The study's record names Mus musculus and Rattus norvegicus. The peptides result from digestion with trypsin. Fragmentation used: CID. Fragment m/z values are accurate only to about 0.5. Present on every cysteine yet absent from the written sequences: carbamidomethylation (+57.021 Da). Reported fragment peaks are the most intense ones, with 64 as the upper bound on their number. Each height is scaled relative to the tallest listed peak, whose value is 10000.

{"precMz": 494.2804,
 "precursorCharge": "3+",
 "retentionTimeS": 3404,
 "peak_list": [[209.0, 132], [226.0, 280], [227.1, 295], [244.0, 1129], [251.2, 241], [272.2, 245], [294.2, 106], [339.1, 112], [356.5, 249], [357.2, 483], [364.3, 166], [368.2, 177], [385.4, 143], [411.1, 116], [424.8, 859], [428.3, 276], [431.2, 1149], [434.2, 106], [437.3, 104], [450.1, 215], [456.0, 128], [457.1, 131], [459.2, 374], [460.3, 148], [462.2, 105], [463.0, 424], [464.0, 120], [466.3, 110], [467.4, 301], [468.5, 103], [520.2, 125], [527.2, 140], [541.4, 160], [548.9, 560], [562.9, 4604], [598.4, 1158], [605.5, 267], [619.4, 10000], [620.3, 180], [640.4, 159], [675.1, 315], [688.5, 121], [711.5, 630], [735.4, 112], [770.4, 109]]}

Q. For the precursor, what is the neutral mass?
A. The expression (m/z − 1.00728) × 3 evaluates to 1479.819 Da.

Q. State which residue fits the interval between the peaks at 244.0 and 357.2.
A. The residue matching the gap of 113.2 is leucine or isoleucine (L/I), residue mass 113.1.

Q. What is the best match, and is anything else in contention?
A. DQLYLHIGLK(fo)PR - 90%

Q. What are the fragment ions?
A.
226.0 → b2-H2O
227.1 → b2-NH3
244.0 → b2
272.2 → y2
356.5 → y6++
357.2 → b3
424.8 → y7++
428.3 → y3
562.9 → y9++
598.4 → y5
619.4 → y10++
711.5 → y6

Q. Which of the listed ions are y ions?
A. y2, y3, y5, y6, y7, y9 and y10.

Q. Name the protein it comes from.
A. Neuroligin-1 (Nlgn1, Q99K10, Mus musculus), residues 602 to 613 (shared; other genes: 4).